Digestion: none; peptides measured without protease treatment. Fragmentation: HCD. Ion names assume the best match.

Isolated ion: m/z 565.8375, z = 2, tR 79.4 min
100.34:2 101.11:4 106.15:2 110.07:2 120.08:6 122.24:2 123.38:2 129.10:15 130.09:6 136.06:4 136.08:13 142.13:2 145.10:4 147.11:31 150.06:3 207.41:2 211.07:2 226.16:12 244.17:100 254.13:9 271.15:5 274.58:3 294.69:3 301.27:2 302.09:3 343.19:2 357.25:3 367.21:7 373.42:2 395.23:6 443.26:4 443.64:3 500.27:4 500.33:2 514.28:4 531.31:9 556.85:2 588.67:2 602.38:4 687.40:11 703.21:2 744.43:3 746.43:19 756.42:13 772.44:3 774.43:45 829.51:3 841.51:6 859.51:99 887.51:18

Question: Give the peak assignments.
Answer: 147.11 y1, 244.17 y2, 357.25 y3, 271.15 b2, 531.31 b4, 687.40 b6, 774.43 b7, 887.51 b8, 129.10 y1-18, 130.09 y1-17, 226.16 y2-18, 254.13 b2-17, 367.21 b3-17, 514.28 b4-17, 756.42 b7-18, 746.43 a7, 859.51 a8, 101.11 immonium K, 120.08 immonium F

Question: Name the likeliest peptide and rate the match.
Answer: NRLFVGSIPK
How sure: 99%
Runners-up: none

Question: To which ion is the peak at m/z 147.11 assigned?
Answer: What appears at m/z 147.11 is y1, namely the last residue (K), charge 1+.

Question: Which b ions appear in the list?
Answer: b2, b4, b6, b7 and b8.

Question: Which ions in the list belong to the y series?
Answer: y1, y2 and y3.

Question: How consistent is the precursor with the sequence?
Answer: m/z (calc) = 565.8377; error = -0.3 ppm.